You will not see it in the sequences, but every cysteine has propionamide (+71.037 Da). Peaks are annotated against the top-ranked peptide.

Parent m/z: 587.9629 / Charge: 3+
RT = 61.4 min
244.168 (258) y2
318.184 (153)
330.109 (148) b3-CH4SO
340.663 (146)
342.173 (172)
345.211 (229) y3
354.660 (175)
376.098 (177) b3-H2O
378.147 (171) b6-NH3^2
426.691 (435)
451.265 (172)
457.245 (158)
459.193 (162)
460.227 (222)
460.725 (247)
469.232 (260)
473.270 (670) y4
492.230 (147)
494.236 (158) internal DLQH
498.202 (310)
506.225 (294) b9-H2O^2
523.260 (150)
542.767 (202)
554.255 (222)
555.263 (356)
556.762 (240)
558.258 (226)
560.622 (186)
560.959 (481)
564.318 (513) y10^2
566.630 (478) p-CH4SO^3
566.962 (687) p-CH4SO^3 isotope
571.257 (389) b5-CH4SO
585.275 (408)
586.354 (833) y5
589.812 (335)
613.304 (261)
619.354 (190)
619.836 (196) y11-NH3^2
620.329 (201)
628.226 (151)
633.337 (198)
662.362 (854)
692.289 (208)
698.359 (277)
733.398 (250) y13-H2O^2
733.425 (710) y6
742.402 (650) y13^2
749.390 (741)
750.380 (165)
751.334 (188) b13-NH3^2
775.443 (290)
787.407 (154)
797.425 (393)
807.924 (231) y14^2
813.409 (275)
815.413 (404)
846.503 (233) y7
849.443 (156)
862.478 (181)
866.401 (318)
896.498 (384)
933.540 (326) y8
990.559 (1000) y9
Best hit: M[+15.9949]MDLQHGSLFLQTPK (favoured); MM[+15.9949]DLQHGSLFLQTPK (outside chance)
Localization is not certain.
Protein match: L-lactate dehydrogenase B chain (LDHB, P07195)
Organism: Homo sapiens
Neutral mass: 1760.867 Da

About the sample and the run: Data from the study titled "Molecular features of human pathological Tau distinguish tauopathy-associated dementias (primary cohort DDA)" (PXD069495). Species sampled: Homo sapiens. The sample: material: cerebral cortex; clinical group: chronic traumatic encephalopathy; extract: sarkosyl-insoluble fraction. The proteins had been digested by trypsin. The mass spectrometer used for acquisition was timsTOF Pro.